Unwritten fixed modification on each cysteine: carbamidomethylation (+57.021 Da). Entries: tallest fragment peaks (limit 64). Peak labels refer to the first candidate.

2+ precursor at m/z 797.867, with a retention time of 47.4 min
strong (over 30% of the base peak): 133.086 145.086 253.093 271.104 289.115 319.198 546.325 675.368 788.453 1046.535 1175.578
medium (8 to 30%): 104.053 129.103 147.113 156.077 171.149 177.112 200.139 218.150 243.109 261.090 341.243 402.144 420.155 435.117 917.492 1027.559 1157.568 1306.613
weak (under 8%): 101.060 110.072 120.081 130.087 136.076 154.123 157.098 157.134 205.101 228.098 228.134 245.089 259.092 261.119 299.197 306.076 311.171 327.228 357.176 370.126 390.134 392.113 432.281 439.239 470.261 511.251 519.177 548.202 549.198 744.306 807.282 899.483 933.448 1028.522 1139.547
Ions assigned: 147.113 y1; 218.150 y2; 319.198 y3; 432.281 y4; 546.325 y5; 675.368 y6; 788.453 y7; 917.492 y8; 1046.535 y9; 1175.578 y10; 1306.613 y11; 289.115 b3; 420.155 b4; 549.198 b5; 807.282 b7; 129.103 y1-H2O; 130.087 y1-NH3; 200.139 y2-H2O; 899.483 y8-H2O; 1028.522 y9-H2O; 1157.568 y10-H2O; 271.104 b3-H2O; 402.144 b4-H2O; 261.119 a3; 228.134 internal NI; 259.092 internal EE; 261.090 internal ME; 357.176 internal LEN; 390.134 internal MEE; 470.261 internal LENI; 519.177 internal MEEE; 104.053 immonium M
Top hit: [+43.0058]-GSTMEEELENITAK [high]
Molecular formula: C64H107N17O28S; Cleavages seen: 11 of 13; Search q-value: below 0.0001; Protein: Cytosolic phospholipase A2 (Pla2g4a, P47713); Observed mass: 1593.719 Da; Order taken from the database: G1-T3

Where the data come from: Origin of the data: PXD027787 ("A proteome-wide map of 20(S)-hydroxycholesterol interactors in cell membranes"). The sample is from Mus musculus. Experimental condition: strain: NIH3T3; material: cell lysate; extract: biotinylated 20(S)-hydroxycholesterol probe pulldown. Protease: trypsin. Fragmented by HCD.